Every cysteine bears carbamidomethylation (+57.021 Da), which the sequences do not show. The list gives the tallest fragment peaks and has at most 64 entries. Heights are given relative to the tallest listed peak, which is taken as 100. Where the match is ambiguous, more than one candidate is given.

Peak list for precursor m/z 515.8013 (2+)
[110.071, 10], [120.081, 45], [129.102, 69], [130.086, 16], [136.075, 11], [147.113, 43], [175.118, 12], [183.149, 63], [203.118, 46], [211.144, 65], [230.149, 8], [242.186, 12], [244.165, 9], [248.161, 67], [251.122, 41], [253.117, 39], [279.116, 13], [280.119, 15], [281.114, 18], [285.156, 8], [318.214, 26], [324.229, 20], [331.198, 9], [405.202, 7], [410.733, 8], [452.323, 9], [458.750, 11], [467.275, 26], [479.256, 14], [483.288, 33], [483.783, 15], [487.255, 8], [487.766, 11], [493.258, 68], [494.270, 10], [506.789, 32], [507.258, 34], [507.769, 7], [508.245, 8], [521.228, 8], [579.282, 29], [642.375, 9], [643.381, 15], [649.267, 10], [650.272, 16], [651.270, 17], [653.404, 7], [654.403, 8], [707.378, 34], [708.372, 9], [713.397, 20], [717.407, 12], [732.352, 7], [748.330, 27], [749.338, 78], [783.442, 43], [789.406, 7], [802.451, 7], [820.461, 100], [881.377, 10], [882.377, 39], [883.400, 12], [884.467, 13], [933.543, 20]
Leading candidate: PLLKAMETK
Confidence in the match: 99%
Molecular formula: C46H83N11O13S; Calculated monoisotopic mass: 1029.5893 Da; Precursor mass error: -1.2 ppm; Explained intensity: 42%; Backbone bonds with an ion: 8 of 8; Neutral mass: 1029.588 Da; Stretches of unproven order: none
Ion assignments: y1-H2O = 129.102, y1-NH3 = 130.086, y1 = 147.113, a2 = 183.149, b2 = 211.144, y2-H2O = 230.149, y2 = 248.161, b3 = 324.229, y7 2+ = 410.733, b4 = 452.323, y8 2+ = 467.275, y4 = 508.245, y5 = 579.282, b6 = 654.403, y6 = 707.378, b7 = 783.442, y7-H2O = 802.451, y7 = 820.461, y8 = 933.543

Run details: Experimental condition: run type: standard. Which fragmentation method? HCD. Source: synthetic peptides.